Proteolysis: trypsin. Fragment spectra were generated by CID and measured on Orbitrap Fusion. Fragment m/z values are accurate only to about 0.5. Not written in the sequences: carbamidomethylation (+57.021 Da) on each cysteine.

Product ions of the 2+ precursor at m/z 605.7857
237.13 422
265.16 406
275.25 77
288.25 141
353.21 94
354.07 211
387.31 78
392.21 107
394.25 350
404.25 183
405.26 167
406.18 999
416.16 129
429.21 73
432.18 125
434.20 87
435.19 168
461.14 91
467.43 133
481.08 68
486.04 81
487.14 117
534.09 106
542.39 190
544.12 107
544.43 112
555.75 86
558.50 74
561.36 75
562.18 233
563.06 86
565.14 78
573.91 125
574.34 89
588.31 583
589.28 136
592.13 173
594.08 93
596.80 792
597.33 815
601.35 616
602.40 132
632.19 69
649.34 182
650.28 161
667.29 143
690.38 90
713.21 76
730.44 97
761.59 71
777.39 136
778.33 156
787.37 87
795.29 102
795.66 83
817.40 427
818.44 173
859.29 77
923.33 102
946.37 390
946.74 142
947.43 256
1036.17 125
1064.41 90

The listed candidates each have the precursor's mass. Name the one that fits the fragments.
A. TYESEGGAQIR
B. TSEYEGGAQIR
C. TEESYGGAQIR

(A)
Matched b and y ions by option: 16 for A, 12 for B and 10 for C.

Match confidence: 0.99
Matched peaks: 288.25 -> y2+, 416.16 -> y3+, 544.43 -> y5+, 601.35 -> y6+, 730.44 -> y7+, 817.40 -> y8+, 946.37 -> y9+, 265.16 -> b2+, 394.25 -> b3+, 481.08 -> b4+, 667.29 -> b6+, 795.29 -> b8+, 923.33 -> b9+, 649.34 -> b6-H2O+, 777.39 -> b8-H2O+, 237.13 -> a2+, 596.80 -> p-H2O++, 602.40 -> y6+ 13C, 818.44 -> y8+ 13C